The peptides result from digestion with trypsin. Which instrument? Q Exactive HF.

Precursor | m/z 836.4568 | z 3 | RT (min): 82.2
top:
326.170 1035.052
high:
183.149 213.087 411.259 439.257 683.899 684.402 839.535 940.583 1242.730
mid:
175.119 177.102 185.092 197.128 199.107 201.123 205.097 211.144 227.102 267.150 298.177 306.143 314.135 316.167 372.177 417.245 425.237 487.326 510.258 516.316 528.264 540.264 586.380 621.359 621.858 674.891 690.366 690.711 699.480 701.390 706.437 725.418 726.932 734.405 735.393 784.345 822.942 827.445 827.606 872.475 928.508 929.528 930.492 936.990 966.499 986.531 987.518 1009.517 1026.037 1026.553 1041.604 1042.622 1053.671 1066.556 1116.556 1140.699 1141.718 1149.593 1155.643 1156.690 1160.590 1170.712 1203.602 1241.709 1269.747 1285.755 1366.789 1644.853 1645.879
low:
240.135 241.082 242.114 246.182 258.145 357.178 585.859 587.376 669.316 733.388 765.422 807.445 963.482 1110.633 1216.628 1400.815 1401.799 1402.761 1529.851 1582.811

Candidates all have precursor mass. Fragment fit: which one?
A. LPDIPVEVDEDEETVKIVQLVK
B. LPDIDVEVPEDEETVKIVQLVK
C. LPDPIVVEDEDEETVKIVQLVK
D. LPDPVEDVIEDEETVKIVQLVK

A (LPDIPVEVDEDEETVKIVQLVK). Matched b and y fragment ions: 16 for A, 11 for B, 13 for C and 9 for D.

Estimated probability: 0.99
Marked peaks: 246.182 = y2 | 487.326 = y4 | 699.480 = y6 | 1285.755 = y11 | 1400.815 = y12 | 1529.851 = y13 | 765.422 = y13²⁺ | 1644.853 = y14 | 822.942 = y14²⁺ | 872.475 = y15²⁺ | 936.990 = y16²⁺ | 986.531 = y17²⁺ | 1035.052 = y18²⁺ | 211.144 = b2 | 326.170 = b3 | 439.257 = b4 | 1026.037 = y18-H2O²⁺ | 1026.553 = y18-NH3²⁺ | 1066.556 = b19-NH3²⁺ | 183.149 = a2 | 298.177 = a3 | 411.259 = a4